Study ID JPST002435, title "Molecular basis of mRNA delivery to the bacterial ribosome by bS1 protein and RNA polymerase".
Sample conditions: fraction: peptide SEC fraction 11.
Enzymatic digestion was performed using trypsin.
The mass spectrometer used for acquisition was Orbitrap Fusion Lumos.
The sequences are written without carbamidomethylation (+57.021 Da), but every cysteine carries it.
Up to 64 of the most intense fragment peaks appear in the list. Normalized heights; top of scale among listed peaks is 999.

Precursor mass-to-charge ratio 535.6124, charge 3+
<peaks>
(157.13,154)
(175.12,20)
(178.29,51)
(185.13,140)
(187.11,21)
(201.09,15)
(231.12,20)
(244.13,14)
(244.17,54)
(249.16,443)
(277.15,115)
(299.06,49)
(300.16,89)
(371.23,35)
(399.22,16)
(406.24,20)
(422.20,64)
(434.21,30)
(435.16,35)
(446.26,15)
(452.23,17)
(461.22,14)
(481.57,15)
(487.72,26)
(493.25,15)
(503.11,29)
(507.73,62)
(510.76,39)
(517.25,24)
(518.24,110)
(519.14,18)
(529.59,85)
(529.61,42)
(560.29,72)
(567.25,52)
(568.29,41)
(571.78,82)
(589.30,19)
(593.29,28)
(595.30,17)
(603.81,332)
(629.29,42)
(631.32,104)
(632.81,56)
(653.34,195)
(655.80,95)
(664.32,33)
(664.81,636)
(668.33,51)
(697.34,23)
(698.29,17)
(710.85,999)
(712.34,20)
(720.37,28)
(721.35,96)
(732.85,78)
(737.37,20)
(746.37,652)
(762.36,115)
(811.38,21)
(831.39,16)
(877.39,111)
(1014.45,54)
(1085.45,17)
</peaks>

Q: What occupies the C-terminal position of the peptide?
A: It is arginine (R).

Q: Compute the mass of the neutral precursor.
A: 1603.815 Da; that is (m/z − 1.00728) times 3.

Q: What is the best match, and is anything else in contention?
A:
1. IADVSVTTTEEQRR - 0.99

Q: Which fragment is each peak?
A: 157.13 a2 | 175.12 y1 | 185.13 b2 | 187.11 int. VS | 300.16 b3 | 371.23 a4 | 399.22 b4 | 510.76 y8²⁺ | 529.61 parent-H2O³⁺ | 560.29 y9²⁺ | 595.30 y10-NH3²⁺ | 603.81 y10²⁺ | 653.34 y11²⁺ | 710.85 y12²⁺ | 737.37 y13-H2O²⁺ | 746.37 y13²⁺

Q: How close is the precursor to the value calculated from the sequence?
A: By calculation the m/z is 535.6128, which means an error of -0.7 ppm.

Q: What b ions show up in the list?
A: b2, b3 and b4.

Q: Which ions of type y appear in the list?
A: y1, y8, y9, y10, y11, y12 and y13.